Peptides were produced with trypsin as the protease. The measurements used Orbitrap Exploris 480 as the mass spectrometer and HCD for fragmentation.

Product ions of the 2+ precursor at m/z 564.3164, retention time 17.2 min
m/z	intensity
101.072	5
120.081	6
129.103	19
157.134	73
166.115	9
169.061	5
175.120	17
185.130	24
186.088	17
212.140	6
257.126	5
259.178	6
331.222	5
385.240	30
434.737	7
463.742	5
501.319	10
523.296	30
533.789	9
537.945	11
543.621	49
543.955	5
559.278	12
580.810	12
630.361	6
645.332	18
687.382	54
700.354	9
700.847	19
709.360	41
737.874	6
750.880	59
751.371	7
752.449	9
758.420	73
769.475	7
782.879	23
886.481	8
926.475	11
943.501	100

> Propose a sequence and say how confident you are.
AIGQAGENLVR (99%)

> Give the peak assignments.
m/z 175.120: y1 +R
m/z 501.319: y4 +NLV
m/z 630.361: y5 +E
m/z 687.382: y6 +G
m/z 758.420: y7 +A
m/z 886.481: y8 +Q
m/z 943.501: y9 +G
m/z 185.130: b2 +AI
m/z 434.737: y8-H2O^2+
m/z 926.475: y9-NH3
m/z 463.742: y9-NH3^2+
m/z 157.134: a2
m/z 186.088: internal GQ
m/z 257.126: internal GQA
m/z 101.072: Q immonium

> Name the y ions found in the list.
y1, y4, y5, y6, y7, y8 and y9.

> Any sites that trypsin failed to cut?
No missed sites.